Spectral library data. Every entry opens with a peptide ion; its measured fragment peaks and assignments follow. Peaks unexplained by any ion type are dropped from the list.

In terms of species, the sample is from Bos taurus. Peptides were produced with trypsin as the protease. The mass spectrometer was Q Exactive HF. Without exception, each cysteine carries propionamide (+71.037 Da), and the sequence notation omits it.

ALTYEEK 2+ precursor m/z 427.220
(74.061, 9) (imm. T)
(84.045, 9) (imm. E-18)
(84.081, 14) (imm. K-17)
(86.097, 100) (imm. L/I)
(102.055, 9) (imm. E)
(129.103, 23) (y1-18)
(130.086, 6) (y1-17)
(136.076, 23) (imm. Y)
(147.113, 15) (y1)
(157.134, 94) (a2)
(185.128, 31) (b2)
(237.123, 12) (int. TY-28)
(258.145, 14) (y2-18)
(265.118, 9) (int. TY)
(276.155, 17) (y2)
(382.693, 9) (y6-18^2)
(387.188, 9) (y3-18)
(394.159, 6) (int. TYE)
(405.197, 8) (y3)
(418.212, 7) (precursor-18^2)
(568.262, 12) (y4)
(669.310, 32) (y5)
Confidence: 0.99

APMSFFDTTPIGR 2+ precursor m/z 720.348
(104.053, 54) (imm. M)
(120.081, 66) (imm. F)
(141.102, 50) (a2)
(169.097, 65) (b2)
(175.119, 40) (y1)
(201.105, 37) (int. PM-28)
(229.100, 20) (int. PM)
(232.141, 20) (y2)
(282.127, 12) (b3-18)
(298.120, 14) (int. PMS-18)
(300.136, 11) (b3)
(316.131, 31) (int. PMS)
(369.160, 10) (b4-18)
(387.169, 20) (b4)
(442.276, 45) (y4)
(516.225, 13) (b5-18)
(534.240, 14) (b5)
(543.328, 13) (y5)
(644.371, 61) (y6)
(675.829, 10) (y12-18^2)
(684.830, 31) (y12^2)
(759.396, 50) (y7)
(906.466, 100) (y8)
(1053.532, 55) (y9)
(1140.566, 79) (y10)
Confidence: 0.90

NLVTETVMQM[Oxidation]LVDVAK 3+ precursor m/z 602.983
(129.102, 8) (y1-18)
(130.086, 5) (y1-17)
(147.113, 14) (y1)
(200.139, 100) (a2)
(201.123, 13) (y2-17)
(203.103, 8) (int. TE-28)
(213.087, 5) (int. TE-18)
(215.103, 3) (int. VD)
(218.150, 25) (y2)
(228.134, 49) (b2)
(231.097, 13) (int. TE)
(260.106, 11) (int. MQ)
(286.141, 3) (int. DVA)
(299.209, 3) (a3)
(309.192, 4) (b3-18)
(310.176, 4) (b3-17)
(312.154, 9) (int. VTE-18)
(314.134, 15) (int. TET-18)
(314.171, 3) (int. VDV)
(317.218, 16) (y3)
(327.203, 38) (b3)
(330.166, 4) (int. VTE)
(332.144, 9) (int. TET)
(385.207, 4) (int. VDVA)
(407.142, 4) (int. MQM[Oxidation])
(410.238, 8) (b4-18)
(411.225, 4) (b4-17)
(428.251, 7) (b4)
(431.213, 6) (int. VTET)
(432.246, 28) (y4)
(451.244, 8) (y8-18^2)
(460.252, 5) (y8^2)
(475.223, 4) (int. M[Oxidation]LVD)
(525.768, 9) (y9^2)
(531.313, 27) (y5)
(539.282, 4) (b5-18)
(557.293, 3) (b5)
(640.327, 13) (b6-18)
(644.399, 30) (y6)
(658.343, 8) (b6)
(727.437, 14) (y7-64)
(739.395, 11) (b7-18)
(757.405, 5) (b7)
(791.432, 31) (y7)
(855.495, 9) (y8-64)
(901.481, 3) (y8-18)
(902.466, 17) (y8-17)
(919.490, 18) (y8)
(986.531, 14) (y9-64)
(1050.530, 26) (y9)
(1149.597, 3) (y10)
(1250.649, 4) (y11)
Confidence: 0.99

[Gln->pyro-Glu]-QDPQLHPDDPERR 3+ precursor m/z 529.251
(110.072, 14) (imm. H)
(166.114, 10) (y2^2)
(175.120, 14) (y1)
(226.118, 19) (int. PQ)
(270.649, 5) (y4-17^2)
(279.161, 100) (y4^2)
(336.674, 20) (y5^2)
(442.714, 39) (y7^2)
(452.177, 13) (b4)
(453.897, 21) (y11^3)
(465.172, 5) (int. HPDD)
(511.241, 24) (y8^2)
(523.580, 4) (precursor-17^3)
(557.314, 8) (y4)
(567.786, 17) (y9^2)
(674.327, 4) (a6)
(680.343, 4) (y11^2)
(702.323, 11) (b6)
(1029.420, 14) (b9)
Confidence: 0.99

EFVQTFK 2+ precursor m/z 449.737
(72.081, 100) (imm. V)
(74.061, 2) (imm. T)
(84.045, 9) (imm. E-18)
(84.081, 8) (imm. K-17)
(101.071, 13) (imm. Q)
(102.055, 8) (a1)
(120.081, 23) (imm. F)
(129.102, 13) (y1-18)
(130.086, 7) (y1-17)
(147.113, 22) (y1)
(212.103, 4) (int. QT-18)
(228.133, 9) (int. VQ)
(230.113, 4) (int. QT)
(249.123, 20) (a2)
(253.637, 1) (y4-17^2)
(259.109, 6) (b2-18)
(276.171, 2) (y2-18)
(277.117, 3) (b2)
(294.181, 14) (y2)
(303.169, 2) (y5-17^2)
(311.172, 2) (int. VQT-18)
(311.682, 6) (y5^2)
(329.182, 3) (int. VQT)
(358.176, 6) (b3-18)
(359.169, 2) (int. QTF-18)
(377.178, 1) (int. QTF)
(395.228, 30) (y3)
(505.275, 14) (y4-18)
(506.261, 24) (y4-17)
(523.286, 23) (y4)
(605.331, 2) (y5-17)
(622.358, 18) (y5)
Confidence: 0.99